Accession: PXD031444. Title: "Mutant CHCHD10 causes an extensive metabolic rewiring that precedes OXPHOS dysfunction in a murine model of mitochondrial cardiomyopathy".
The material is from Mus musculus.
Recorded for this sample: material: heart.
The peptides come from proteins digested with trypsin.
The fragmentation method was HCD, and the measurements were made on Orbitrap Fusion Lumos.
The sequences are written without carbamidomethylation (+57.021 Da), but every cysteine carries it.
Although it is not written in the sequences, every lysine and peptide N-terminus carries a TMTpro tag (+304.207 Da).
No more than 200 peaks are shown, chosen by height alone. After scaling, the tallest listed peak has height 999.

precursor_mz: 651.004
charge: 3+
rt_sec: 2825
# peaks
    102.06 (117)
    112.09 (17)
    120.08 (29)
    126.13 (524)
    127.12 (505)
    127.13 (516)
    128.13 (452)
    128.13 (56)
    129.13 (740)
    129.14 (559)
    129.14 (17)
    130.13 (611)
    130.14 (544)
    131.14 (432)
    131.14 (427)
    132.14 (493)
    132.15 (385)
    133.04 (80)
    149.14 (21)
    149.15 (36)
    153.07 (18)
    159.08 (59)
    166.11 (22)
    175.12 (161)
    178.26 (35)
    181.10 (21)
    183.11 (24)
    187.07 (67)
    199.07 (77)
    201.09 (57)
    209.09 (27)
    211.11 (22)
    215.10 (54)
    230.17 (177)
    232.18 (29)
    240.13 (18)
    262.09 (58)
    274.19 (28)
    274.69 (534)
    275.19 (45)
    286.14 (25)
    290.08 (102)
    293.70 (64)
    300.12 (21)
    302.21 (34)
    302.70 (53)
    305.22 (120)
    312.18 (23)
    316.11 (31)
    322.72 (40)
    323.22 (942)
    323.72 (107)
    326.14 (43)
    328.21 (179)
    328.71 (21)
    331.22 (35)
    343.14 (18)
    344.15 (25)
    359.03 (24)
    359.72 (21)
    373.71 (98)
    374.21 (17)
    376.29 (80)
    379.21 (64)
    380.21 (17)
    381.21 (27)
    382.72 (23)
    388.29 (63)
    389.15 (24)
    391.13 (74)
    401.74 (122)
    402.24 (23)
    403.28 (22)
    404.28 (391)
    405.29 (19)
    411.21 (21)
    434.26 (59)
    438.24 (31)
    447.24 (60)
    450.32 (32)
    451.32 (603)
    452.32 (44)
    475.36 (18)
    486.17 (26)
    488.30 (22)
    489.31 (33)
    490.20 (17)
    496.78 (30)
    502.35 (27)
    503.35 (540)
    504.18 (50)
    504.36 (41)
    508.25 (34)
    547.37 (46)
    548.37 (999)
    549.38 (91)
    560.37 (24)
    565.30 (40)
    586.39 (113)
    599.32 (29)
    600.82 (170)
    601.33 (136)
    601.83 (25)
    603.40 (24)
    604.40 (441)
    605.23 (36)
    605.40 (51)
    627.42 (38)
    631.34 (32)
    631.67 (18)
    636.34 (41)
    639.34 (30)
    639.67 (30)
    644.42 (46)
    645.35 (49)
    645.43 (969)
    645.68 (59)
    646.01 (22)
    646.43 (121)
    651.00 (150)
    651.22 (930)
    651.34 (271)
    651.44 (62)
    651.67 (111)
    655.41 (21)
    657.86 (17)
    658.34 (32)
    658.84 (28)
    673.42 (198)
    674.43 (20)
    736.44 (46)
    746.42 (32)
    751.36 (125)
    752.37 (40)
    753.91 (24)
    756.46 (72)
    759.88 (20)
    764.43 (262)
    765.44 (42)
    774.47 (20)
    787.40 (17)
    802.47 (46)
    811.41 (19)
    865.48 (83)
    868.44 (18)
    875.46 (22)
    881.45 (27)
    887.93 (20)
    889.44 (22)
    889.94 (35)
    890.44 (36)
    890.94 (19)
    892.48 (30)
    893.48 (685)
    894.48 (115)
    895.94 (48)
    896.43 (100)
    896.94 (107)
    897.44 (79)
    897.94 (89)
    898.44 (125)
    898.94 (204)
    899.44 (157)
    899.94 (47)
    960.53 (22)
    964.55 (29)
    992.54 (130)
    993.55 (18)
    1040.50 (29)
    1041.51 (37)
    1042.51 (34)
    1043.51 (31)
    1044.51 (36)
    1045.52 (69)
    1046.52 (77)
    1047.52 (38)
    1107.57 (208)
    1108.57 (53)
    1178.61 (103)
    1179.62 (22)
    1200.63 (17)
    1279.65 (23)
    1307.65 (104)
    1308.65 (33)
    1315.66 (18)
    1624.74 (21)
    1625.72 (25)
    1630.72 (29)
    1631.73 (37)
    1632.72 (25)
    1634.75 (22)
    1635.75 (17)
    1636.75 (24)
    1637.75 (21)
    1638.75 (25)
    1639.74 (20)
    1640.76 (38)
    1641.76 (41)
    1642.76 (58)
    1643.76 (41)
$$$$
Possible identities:
  EMAN(+0.98)MKEEFGR [0.70]
Fragment annotation: [(129.13, "reporter"), (130.13, "reporter"), (129.14, "reporter"), (130.14, "reporter"), (126.13, "reporter"), (127.13, "reporter"), (127.12, "reporter"), (132.14, "reporter"), (128.13, "reporter"), (131.14, "reporter"), (131.14, "reporter"), (132.15, "reporter"), (651.34, "precursor(3+) 13C"), (600.82, "y(7)(2+)"), (175.12, "y(1)"), (651.00, "precursor(3+)"), (601.33, "y(7)(2+) 13C"), (751.36, "b(4)"), (305.22, "whole tag"), (102.06, "imm(E)"), (651.67, "precursor(3+) 13C2"), (379.21, "y(3)"), (434.26, "b(1)"), (128.13, "reporter"), (636.34, "b(3)"), (752.37, "b(4) 13C"), (565.30, "b(2)"), (508.25, "y(4)"), (658.34, "y(8)(2+)"), (120.08, "imm(F)"), (658.84, "y(8)(2+) 13C"), (601.83, "y(7)(2+) 13C2"), (1315.66, "y(8)"), (1200.63, "y(7)"), (657.86, "b(6)(2+)"), (112.09, "imm(R-NH3)"), (129.14, "reporter"), (380.21, "y(3) 13C")]